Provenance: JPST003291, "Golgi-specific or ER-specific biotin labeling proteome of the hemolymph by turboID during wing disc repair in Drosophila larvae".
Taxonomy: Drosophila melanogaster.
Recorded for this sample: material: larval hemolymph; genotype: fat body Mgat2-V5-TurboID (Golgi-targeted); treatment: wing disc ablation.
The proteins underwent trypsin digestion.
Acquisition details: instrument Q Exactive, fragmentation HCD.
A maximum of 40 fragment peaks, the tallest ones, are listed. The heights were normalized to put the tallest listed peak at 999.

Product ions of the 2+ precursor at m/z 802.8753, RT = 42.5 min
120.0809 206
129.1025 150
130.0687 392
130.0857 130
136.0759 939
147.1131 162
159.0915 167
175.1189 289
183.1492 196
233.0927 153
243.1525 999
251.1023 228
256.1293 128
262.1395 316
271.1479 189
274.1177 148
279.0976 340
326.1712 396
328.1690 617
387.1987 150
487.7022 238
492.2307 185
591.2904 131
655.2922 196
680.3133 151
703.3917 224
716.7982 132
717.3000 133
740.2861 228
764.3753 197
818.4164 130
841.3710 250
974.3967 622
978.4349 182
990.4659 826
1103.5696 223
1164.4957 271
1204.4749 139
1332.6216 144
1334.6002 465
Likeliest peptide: [+26.0157]-LMGLGEHWYTEDK
Assignment confidence: good
Alternatives: nothing close
Modified residues: an acetaldehyde adduct on the N-terminus
Calculated monoisotopic mass: 1603.7341 Da
Mass error: +1.2 ppm
Share of listed intensity explained: 48%
Protein: Larval serum protein 1 beta chain (Lsp1beta, P11996)
Location: 230-242
Taxon: Drosophila melanogaster
Neutral mass: 1603.736 Da
Order not shown by the fragments: L1-M2, G5-E6, T10-E11
Fragment matches: 129.1025 y1-H2O, 130.0857 y1-NH3, 136.0759 imm. Y, 147.1131 y1, 159.0915 imm. W, 243.1525 a2, 262.1395 y2, 271.1479 b2, 328.1690 b3, 492.2307 y4, 655.2922 y5, 764.3753 b7, 841.3710 y6, 978.4349 y7, 1164.4957 y9, 1334.6002 y11